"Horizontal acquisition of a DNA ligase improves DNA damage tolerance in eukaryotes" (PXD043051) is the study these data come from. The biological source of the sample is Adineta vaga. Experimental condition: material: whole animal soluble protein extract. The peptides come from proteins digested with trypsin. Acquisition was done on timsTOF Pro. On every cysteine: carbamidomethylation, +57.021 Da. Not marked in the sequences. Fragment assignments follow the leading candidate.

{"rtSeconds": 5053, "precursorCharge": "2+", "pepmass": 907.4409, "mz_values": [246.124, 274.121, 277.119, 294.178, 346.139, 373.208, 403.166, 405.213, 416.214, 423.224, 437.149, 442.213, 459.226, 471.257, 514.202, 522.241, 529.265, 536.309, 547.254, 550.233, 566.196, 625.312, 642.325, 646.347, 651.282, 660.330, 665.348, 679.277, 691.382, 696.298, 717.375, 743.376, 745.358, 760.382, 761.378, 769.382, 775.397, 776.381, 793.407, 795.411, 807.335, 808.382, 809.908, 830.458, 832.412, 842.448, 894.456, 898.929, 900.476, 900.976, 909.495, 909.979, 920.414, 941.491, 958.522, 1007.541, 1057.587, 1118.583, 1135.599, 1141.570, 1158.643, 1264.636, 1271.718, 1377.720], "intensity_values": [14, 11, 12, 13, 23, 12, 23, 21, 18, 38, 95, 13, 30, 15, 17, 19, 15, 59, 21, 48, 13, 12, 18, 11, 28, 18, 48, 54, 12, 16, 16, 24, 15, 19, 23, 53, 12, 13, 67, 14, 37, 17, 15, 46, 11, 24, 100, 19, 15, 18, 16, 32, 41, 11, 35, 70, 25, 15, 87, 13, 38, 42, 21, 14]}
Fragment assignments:
294.178  y(2)
423.224  y(3)
536.309  y(4)
665.348  y(5)
793.407  y(6)
894.456  y(7)
1007.541  y(8)
1135.599  y(9)
1264.636  y(10)
1377.720  y(11)
769.382  y(12)^2
277.119  b(2)
437.149  b(3)
550.233  b(4)
679.277  b(5)
807.335  b(6)
920.414  b(7)
405.213  y(3)-18
775.397  y(6)-18
776.381  y(6)-17
1118.583  y(9)-17
760.382  y(12)-18^2
522.241  a(4)
651.282  a(5)
898.929  precursor-17^2
274.121  internal-CL
403.166  internal-ECL
471.257  internal-QLTQ
Call: FECLEQLTQELEFK
ID confidence: near certain, 99%
Other possibilities: n/a
Molecular formula: C81H124N18O27S | Precursor mass error: +3.8 ppm | Matched intensity: 61% | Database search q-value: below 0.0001 | Order not fixed by the main ion series: F1-E2, F13-K14